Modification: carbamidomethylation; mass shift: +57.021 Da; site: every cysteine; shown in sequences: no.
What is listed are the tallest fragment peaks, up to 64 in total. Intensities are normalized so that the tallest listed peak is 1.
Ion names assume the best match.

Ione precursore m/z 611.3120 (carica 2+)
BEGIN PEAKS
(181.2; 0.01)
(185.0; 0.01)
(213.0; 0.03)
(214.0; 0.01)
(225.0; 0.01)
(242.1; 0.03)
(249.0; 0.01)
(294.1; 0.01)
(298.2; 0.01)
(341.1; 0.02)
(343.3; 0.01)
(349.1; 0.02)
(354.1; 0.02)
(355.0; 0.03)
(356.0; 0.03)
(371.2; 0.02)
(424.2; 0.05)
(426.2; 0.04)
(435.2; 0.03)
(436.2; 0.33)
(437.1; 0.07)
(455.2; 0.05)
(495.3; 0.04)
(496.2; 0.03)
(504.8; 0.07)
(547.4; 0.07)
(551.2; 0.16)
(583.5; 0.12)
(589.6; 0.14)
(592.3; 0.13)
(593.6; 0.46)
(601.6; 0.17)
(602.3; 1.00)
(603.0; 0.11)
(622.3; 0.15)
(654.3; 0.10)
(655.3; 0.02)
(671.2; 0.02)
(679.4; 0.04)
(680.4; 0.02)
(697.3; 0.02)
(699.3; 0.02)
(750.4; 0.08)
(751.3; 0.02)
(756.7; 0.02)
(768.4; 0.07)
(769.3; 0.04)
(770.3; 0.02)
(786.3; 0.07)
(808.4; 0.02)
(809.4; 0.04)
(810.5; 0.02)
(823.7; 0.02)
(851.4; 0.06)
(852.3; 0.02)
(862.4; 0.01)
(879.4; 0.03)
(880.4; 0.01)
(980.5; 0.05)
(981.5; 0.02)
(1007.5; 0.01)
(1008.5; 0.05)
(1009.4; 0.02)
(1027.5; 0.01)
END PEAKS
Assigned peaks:
- 436.2: y4
- 551.2: y5 +D
- 622.3: y6 +A
- 750.4: y7 +Q
- 851.4: y8 +T
- 426.2: y8++
- 980.5: y9 +E
- 547.4: y10++ +L
- 242.1: b2 +QL
- 371.2: b3 +E
- 786.3: b7
- 354.1: b3-NH3
- 455.2: b4-NH3
- 654.3: b6-NH3
- 768.4: b7-H2O
- 602.3: prec-H2O++
- 603.0: prec-NH3++
- 437.1: y4 13C
- 655.3: b6-NH3 13C
- 751.3: y7 13C
- 852.3: y8 13C
- 981.5: y9 13C
Best hit: QLETQADPTGR[Label:13C(6)] (high)
Elemental formula: C43[13C]6H82N16O20
Matched intensity: 57%
Cleavages seen: 7 of 10
Taxon: Homo sapiens

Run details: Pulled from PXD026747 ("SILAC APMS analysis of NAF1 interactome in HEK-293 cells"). The biological material was derived from Homo sapiens. Experimental condition: strain: Flp-In T-REx 293; material: cells; time: 3 h induction. Cleavage enzyme: trypsin. MS/MS acquired on LTQ Orbitrap Elite. Low-resolution MS/MS; allow 0.5 m/z on fragment masses.